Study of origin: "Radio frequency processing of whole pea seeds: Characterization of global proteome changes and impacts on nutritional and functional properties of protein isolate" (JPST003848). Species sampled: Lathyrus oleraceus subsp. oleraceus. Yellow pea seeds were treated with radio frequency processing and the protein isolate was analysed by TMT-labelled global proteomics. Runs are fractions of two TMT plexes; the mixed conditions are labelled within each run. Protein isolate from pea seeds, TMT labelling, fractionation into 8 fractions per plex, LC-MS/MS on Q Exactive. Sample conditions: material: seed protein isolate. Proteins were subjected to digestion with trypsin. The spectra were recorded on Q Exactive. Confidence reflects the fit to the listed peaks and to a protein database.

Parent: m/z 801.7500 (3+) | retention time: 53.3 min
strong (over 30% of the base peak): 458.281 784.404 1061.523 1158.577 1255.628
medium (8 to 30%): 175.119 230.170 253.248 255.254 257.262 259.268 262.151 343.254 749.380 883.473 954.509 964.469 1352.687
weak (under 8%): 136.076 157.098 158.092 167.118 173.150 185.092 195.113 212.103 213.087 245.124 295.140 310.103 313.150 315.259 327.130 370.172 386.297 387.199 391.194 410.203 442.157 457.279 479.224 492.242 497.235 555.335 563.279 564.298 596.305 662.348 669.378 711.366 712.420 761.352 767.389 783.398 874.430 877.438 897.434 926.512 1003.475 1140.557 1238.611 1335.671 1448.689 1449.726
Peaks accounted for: y1 (175.119), y2 (262.151), y3 (391.194), y4 (492.242), y5 (563.279), y6 (662.348), y7 (749.380), y8 (877.438), y9 (964.469), y10 (1061.523), y11 (1158.577), y12 (1255.628), y13 (1352.687), y14 (1449.726), b1 (343.254), b2 (458.281), b3 (555.335), b4 (669.378), b5 (784.404), b6 (883.473), b7 (954.509), y1-NH3 (158.092), y2-NH3 (245.124), y11-H2O (1140.557), y12-NH3 (1238.611), a1 (315.259), a7 (926.512), internal-PS-CO (157.098), internal-PP-CO (167.118), internal-PS (185.092), internal-PP (195.113), internal-PN (212.103), internal-DP (213.087), internal-PSQ-H2O (295.140), internal-PSQ (313.150), internal-DPN (327.130), internal-PPSQ (410.203), internal-DPND (442.157), internal-PNDVA (497.235), internal-PPSQSV (596.305), cleaved tag (230.170)
Leading candidate: (tmt)-IDPNDVAPPPPPSQSVATESR (0.99)
Mods: a TMT 6/10/11-plex tag on the N-terminus | Molecular formula: C101[13C]4H168N27[15N]O36 | Calculated mass: 2402.2281 Da | Precursor error: +0.0 ppm | Intensity explained: 83% | Protein: Cleavage polyadenylation factor subunit fip1 (KIW84_051560, A0A9D4WMP9) | Residues: 28-48 | Observed mass: 2402.228 Da | Order not fixed by the main ion series: none